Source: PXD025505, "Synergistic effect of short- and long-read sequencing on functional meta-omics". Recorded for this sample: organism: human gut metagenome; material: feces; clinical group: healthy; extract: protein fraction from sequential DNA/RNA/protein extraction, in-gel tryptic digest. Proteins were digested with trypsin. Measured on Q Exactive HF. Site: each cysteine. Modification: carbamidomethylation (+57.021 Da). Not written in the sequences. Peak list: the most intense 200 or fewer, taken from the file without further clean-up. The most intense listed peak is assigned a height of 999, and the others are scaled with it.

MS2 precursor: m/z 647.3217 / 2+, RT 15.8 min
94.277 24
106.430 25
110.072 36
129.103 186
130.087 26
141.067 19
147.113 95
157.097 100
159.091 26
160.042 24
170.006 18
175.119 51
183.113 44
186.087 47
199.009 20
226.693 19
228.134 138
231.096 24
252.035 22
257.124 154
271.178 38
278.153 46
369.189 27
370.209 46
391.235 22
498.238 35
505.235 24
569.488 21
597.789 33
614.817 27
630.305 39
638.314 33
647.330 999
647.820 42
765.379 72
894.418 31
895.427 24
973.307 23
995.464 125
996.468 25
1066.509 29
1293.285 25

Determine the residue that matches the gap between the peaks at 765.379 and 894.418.
The interval measures 129.039 and matches glutamate (E), residue mass 129.043.

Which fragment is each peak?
[(147.113, "y1 +K"), (765.379, "y6"), (894.418, "y7 +E"), (995.464, "y8 +T"), (498.238, "y8²⁺"), (1066.509, "y9 +A"), (597.789, "y11²⁺ +GA"), (157.097, "b2 +VG"), (228.134, "b3 +A"), (130.087, "y1-NH3"), (129.103, "a2"), (638.314, "precursor-H2O²⁺"), (231.096, "int. TE"), (895.427, "y7+i"), (996.468, "y8+i")]

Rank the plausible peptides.
VGAATEVEM[Oxidation]KDK
Certainty: 99%